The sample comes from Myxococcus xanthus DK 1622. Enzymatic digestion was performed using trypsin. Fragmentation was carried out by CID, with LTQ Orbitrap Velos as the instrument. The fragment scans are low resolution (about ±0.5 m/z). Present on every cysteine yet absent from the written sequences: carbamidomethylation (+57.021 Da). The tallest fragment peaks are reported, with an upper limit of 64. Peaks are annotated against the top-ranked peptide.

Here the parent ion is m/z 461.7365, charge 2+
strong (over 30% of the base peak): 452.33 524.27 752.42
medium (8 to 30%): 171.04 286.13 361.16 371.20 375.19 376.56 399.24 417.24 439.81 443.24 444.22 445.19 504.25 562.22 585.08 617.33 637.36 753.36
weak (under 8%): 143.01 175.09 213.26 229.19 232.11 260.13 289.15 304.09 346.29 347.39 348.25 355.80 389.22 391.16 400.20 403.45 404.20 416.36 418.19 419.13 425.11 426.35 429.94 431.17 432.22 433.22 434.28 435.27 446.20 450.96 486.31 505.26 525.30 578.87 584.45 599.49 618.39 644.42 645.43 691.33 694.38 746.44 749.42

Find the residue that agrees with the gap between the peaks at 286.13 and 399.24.
The gap equals 113.11 and corresponds to leucine or isoleucine (L/I), which has a residue mass of 113.08.

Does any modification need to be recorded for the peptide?
None to report.

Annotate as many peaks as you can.
175.09 y(1) +R | 232.11 y(2) +G | 361.16 y(3) +E | 524.27 y(4) +Y | 637.36 y(5) +L | 752.42 y(6) +D | 171.04 b(2) +AV | 286.13 b(3) +D | 399.24 b(4) +L | 562.22 b(5) +Y | 691.33 b(6) +E | 417.24 y(7)-18^2+ | 371.20 a(4) | 452.33 prec-18^2+ | 400.20 b(4) isotope | 525.30 y(4) isotope | 753.36 y(6) isotope

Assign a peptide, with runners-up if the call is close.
{"AVDLYEGR": "firm, 99%"}